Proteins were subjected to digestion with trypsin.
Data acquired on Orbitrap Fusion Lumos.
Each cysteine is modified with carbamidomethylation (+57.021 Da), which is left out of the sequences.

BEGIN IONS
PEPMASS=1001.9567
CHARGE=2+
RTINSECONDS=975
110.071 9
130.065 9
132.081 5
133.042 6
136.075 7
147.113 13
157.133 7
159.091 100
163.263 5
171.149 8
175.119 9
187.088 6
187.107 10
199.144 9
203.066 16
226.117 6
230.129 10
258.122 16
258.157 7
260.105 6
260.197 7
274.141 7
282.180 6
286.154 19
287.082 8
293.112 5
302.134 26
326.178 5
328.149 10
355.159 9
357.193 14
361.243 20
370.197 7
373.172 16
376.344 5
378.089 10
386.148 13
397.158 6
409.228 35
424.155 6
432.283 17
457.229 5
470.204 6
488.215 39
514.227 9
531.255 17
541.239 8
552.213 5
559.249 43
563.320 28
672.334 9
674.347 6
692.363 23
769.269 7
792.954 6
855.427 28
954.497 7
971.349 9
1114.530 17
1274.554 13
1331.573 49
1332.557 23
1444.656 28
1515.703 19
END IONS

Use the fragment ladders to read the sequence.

A precursor at m/z 1001.9567 with charge 2+ means a neutral mass of 2001.899 Da.

Series: y; read from: C-terminus; start: water plus a proton (19.018):
y1 147.113: +128.095 = K
y2 260.197: +113.084 = L/I
y3 361.243: +101.046 = T
y4 432.283: +71.040 = A
y5 563.320: +131.037 = M
y6 692.363: +129.043 = E
y7 855.427: +163.064 = Y
y8 954.497: +99.070 = V
y9 1114.530: +160.033 = C(+57.02)
y10 1274.554: +160.024 = C(+57.02)
y11 1331.573: +57.019 = G
y12 1444.656: +113.083 = L/I
y13 1515.703: +71.047 = A
Gap between the last y ion and the whole peptide (MH+): 487.20 = a gap of unknown composition

Reading from the N-terminal end, the b series starts at a proton (1.007):
b2 203.066: +202.059 = a gap consistent with A + M, or D + S
b3 302.134: +99.068 = V
b4 488.215: +186.081 = W
b5 559.249: +71.034 = A
b6 672.334: +113.085 = L/I

What the steps support is (202.059 Da)VWALGCCVYEMATLK; they leave the rest open. Any L could be I.

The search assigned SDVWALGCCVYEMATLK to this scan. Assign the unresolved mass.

202.059: SD, 202.059 by calculation
Its calculated mass is 2001.900 Da, and the precursor gives 2001.899.

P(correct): 99%
Annotation:
159.09 imm(W)
1331.57 y11
559.25 b5
488.22 b4
563.32 y5
855.43 y7
1444.66 y12
302.13 b3
692.36 y6
361.24 y3
1515.70 y13
286.15 internal VW
432.28 y4
1114.53 y9
531.26 a5
258.12 internal WA
203.07 b2
357.19 internal VWA
147.11 y1
1274.55 y10
378.09 internal GCC
230.13 internal WA-CO
672.33 b6
541.24 b5-H2O
258.16 internal VW-CO
260.20 y2
136.08 imm(Y)
954.50 y8
274.14 a3
260.11 internal CV
424.16 internal YEM
470.20 b4-H2O
674.35 y6-H2O
133.04 imm(C(cam))
552.21 internal CVYE
293.11 internal YE